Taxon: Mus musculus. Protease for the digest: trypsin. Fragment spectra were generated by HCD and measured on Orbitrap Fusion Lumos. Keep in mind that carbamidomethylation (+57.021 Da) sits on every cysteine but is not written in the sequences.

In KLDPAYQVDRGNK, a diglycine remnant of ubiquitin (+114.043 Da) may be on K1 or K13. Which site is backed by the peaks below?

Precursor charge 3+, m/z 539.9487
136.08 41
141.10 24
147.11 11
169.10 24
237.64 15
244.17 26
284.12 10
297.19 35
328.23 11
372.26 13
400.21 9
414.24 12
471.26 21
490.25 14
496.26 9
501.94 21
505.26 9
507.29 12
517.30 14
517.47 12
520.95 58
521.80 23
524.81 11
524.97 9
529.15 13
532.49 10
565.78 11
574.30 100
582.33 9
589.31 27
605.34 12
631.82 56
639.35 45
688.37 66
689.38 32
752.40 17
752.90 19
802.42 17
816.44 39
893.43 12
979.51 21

Modification site K1, peptide K(gg)LDPAYQVDRGNK. The site that agrees with y10 2+ at 574.30, y11 2+ at 631.82 and b5 at 639.35 is K1 and not K13.

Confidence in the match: 0.99
Labelled peaks:
imm. Y	136.08
int PA-CO	141.10
y1	147.11
int PA	169.10
y4 2+	237.64
int DPA	284.12
a2	328.23
y7-NH3 2+	400.21
b3	471.26
y8 2+	490.25
y10-NH3 2+	565.78
y10 2+	574.30
y5	589.31
y11 2+	631.82
b5	639.35
y6	688.37
b6	802.42
y7	816.44
y8	979.51